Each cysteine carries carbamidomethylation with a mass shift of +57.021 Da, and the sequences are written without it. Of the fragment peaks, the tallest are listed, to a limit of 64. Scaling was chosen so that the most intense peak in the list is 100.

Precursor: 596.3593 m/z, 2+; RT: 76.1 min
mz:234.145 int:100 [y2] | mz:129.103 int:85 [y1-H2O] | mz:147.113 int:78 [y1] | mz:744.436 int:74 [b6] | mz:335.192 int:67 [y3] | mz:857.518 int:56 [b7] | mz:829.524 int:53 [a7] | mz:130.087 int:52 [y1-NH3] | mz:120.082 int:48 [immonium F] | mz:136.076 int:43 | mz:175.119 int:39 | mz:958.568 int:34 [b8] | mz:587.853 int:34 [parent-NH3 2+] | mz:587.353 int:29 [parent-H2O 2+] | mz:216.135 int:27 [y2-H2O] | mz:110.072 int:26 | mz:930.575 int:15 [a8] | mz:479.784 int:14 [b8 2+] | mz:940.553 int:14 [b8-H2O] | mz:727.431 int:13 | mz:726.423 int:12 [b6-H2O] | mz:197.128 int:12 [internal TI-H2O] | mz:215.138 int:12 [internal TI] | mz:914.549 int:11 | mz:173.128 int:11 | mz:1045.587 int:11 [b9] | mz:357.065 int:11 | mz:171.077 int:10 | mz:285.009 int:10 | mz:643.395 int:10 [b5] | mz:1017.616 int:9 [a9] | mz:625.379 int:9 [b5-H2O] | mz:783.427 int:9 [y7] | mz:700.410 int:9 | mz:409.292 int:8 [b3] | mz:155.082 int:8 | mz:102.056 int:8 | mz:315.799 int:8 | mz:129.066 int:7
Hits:
- (+26)-RLIFSTITSK - 80%
Observed mass: 1190.704 Da

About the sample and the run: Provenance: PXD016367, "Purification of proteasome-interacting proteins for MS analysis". Organism: Homo sapiens. Sample conditions: strain: HCT116; material: cells; genotype: PSMD6-EGFP-3xFLAG knock-in (homozygous); treatment: formaldehyde cross-linking 0.2%; extract: anti-FLAG pull-down, FLAG peptide elution. The digest was prepared with trypsin. Tandem mass spectra were obtained on Q Exactive by means of HCD fragmentation.